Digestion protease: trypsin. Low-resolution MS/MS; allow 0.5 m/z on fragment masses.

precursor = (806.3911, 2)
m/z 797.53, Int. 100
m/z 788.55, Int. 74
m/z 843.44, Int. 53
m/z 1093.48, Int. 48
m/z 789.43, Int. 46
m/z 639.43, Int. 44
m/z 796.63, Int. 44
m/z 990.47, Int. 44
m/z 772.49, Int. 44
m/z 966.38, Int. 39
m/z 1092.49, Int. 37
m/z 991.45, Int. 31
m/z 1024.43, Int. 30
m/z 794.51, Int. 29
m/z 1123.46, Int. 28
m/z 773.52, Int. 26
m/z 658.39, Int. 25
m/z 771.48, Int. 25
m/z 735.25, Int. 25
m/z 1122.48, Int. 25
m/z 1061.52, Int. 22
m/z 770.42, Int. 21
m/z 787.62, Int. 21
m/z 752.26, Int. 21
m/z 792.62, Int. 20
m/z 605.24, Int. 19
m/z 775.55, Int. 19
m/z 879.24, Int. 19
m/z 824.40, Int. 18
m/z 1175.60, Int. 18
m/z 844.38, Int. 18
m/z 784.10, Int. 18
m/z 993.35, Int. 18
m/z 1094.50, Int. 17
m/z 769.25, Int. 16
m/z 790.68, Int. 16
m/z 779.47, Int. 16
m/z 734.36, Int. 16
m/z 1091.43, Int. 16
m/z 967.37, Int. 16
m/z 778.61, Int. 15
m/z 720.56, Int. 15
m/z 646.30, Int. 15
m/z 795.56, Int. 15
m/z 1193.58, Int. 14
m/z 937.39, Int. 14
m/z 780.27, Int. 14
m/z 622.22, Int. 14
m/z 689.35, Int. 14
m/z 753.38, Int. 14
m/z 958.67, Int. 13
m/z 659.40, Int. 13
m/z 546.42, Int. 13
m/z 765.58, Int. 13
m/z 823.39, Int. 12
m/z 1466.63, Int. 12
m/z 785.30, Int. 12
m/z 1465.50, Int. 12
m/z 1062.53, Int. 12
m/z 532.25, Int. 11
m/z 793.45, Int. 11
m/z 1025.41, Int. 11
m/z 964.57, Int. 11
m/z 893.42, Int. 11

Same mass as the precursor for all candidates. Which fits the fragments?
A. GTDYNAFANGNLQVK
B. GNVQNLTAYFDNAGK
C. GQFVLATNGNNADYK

The answer is A, GTDYNAFANGNLQVK. For the b and y ions, the match counts are 9 for A, 2 for B and 1 for C.

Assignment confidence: 99%
Peaks accounted for: b6-NH3+ 605.24, b6+ 622.22, y6+ 658.39, y6+ isotope 659.40, b7-NH3+ 752.26, b7+ 769.25, y7+ 772.49, y7+ isotope 773.52, precursor-H2O++ 797.53, b8-NH3+ 823.39, y8+ 843.44, y8+ isotope 844.38, b9-NH3+ 937.39, y9+ 990.47, y9+ isotope 991.45, b10-H2O+ 993.35, y10+ 1061.52, y10+ isotope 1062.53, y11+ 1175.60, b14+ 1465.50, b14+ isotope 1466.63